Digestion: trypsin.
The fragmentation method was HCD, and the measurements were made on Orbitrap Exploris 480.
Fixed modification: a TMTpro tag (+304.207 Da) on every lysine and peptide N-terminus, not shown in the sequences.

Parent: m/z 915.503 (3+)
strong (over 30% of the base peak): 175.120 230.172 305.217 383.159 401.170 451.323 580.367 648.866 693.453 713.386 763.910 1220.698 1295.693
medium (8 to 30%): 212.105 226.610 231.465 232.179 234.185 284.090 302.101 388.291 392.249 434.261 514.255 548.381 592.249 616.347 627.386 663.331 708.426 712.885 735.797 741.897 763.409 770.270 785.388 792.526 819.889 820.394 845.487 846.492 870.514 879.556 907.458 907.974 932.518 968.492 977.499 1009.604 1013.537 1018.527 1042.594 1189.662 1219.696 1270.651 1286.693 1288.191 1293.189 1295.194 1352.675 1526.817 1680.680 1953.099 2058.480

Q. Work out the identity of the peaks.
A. 451.32 [y1] | 580.37 [y2] | 693.45 [y3] | 1220.70 [y8 M+1] | 305.22 [cleaved tag] | 663.33 [b3] | 1219.70 [y8] | 879.56 [y5] | 968.49 [b12-NH3^2] | 434.26 [b1] | 712.89 [b7^2] | 792.53 [y4] | 763.41 [b8^2]

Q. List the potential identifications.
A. ENDKAEETPNESVLEK, probability 99%